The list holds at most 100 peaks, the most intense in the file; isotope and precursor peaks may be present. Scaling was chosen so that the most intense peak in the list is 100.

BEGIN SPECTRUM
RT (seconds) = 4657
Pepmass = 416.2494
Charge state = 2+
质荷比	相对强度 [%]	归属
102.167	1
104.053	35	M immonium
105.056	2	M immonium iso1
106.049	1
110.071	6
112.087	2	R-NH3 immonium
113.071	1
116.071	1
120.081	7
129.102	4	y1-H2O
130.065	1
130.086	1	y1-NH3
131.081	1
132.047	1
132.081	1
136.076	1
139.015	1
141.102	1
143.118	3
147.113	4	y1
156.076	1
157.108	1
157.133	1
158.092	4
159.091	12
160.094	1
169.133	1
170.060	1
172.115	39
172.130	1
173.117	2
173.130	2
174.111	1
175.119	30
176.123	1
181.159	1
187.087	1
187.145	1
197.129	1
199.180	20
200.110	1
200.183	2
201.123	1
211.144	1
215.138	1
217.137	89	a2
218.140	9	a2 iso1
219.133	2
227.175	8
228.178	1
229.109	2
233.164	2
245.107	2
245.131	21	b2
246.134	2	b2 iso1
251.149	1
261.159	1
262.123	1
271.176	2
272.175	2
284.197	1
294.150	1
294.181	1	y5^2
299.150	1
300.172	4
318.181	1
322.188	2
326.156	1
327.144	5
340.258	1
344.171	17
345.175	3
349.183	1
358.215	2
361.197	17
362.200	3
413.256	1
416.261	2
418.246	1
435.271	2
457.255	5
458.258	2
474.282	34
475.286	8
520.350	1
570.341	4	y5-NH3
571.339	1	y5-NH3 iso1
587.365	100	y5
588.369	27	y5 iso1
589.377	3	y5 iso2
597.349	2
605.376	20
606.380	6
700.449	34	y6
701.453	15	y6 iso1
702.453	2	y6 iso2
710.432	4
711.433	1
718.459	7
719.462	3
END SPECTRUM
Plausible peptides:
* MLRGNLK: 45%
* anything else: 55%

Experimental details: Origin (species): Homo sapiens. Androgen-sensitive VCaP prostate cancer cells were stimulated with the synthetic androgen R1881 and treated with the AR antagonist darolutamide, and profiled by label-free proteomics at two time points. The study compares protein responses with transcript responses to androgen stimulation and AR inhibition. Sample conditions: strain: VCaP; material: prostate cancer cell line. Digestion protease: trypsin. Run on Q Exactive Plus, fragmented with HCD.